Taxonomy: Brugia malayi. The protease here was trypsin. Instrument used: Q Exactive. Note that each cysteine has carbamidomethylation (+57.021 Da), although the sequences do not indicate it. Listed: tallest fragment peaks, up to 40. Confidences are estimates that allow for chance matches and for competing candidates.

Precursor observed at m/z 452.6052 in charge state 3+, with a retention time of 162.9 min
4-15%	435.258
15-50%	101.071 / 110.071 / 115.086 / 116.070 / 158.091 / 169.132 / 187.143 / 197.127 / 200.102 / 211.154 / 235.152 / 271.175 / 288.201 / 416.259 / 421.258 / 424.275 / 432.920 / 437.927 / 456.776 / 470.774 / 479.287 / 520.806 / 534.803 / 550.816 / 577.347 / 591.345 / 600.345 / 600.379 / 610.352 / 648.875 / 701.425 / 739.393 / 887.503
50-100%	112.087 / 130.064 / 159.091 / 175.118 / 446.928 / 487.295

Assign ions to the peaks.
{"175.118": "y1", "288.201": "y2", "416.259": "y3", "487.295": "y4", "600.379": "y5", "701.425": "y6", "887.503": "y7", "550.816": "y9(2+)", "600.345": "y10(2+)", "235.152": "b4(2+)", "435.258": "b7(2+)", "470.774": "b8(2+)", "534.803": "b9(2+)", "591.345": "b10(2+)", "158.091": "y1-17", "271.175": "y2-17", "739.393": "b6-17", "446.928": "precursor-17(3+)", "200.102": "int. AQ", "101.071": "immonium Q", "112.087": "immonium R-17", "159.091": "immonium W"}

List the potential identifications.
RVGRWTLAQLR (99%)

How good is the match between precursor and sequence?
Against the calculated m/z of 452.6055, the error is -0.6 ppm.

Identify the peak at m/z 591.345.
m/z 591.345 represents b10(2+), namely the first 10 residues (RVGRWTLAQL), charge 2+.

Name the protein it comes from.
BMA-UNC-87, isoform b (Bma-unc-87, A0A5S6PJF5), residues 32 to 42.